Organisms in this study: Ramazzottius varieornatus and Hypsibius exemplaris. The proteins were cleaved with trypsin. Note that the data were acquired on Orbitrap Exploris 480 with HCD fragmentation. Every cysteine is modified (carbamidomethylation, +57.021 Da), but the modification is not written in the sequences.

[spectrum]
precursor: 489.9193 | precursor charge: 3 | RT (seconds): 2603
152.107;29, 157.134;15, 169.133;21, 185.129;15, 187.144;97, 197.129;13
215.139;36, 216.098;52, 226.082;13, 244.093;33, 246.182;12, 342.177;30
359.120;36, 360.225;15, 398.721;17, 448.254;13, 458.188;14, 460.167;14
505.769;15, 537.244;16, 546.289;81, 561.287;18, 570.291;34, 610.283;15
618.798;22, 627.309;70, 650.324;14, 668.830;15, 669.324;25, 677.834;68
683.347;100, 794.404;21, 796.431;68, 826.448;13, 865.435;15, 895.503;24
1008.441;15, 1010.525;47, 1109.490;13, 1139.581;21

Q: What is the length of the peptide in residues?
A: The peptide is 13 residues long.

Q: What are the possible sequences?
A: LTNEDVLHGENVK (0.99)

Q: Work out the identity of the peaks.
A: 246.182 is y2+, 360.225 is y3+, 546.289 is y5+, 683.347 is y6+, 342.177 is y6++, 796.431 is y7+, 398.721 is y7++, 895.503 is y8+, 448.254 is y8++, 1010.525 is y9+, 505.769 is y9++, 1139.581 is y10+, 570.291 is y10++, 627.309 is y11++, 677.834 is y12++, 215.139 is b2+, 561.287 is y10-H2O++, 618.798 is y11-NH3++, 668.830 is y12-H2O++, 669.324 is y12-NH3++, 197.129 is b2-H2O+, 187.144 is a2+, 216.098 is TN internal, 226.082 is NE-H2O internal, 244.093 is NE internal, 359.120 is NED internal, 458.188 is NEDV internal, 460.167 is TNED internal

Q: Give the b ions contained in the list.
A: b2.

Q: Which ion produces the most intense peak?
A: m/z 683.347 is identified as y6+, representing the last 6 residues (HGENVK), charge 1+.